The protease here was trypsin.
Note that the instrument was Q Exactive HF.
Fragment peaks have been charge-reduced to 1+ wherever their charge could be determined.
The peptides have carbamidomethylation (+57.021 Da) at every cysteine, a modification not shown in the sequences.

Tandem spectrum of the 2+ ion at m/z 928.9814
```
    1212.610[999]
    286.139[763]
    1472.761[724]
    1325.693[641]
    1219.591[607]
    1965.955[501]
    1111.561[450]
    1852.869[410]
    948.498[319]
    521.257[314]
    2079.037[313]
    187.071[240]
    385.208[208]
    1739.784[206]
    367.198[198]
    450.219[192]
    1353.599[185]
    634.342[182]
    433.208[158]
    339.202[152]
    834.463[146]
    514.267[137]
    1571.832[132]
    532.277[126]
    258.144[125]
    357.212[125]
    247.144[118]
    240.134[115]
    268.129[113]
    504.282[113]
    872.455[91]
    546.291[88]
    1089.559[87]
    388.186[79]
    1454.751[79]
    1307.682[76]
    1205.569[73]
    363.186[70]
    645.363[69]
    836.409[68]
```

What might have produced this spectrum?
1) EGVVFLTYNSLIASSEK [confident]

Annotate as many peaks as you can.
363.186 (y3); 450.219 (y4); 521.257 (y5); 634.342 (y6); 834.463 (y8); 948.498 (y9); 1111.561 (y10); 1212.610 (y11); 1325.693 (y12); 1472.761 (y13); 1571.832 (y14); 187.071 (b2); 286.139 (b3); 385.208 (b4); 532.277 (b5); 645.363 (b6); 1307.682 (y12-H2O); 1454.751 (y13-H2O); 268.129 (b3-H2O); 367.198 (b4-H2O); 514.267 (b5-H2O); 258.144 (a3); 357.212 (a4); 504.282 (a5); 247.144 (internal VF)

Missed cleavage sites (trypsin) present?
There are none.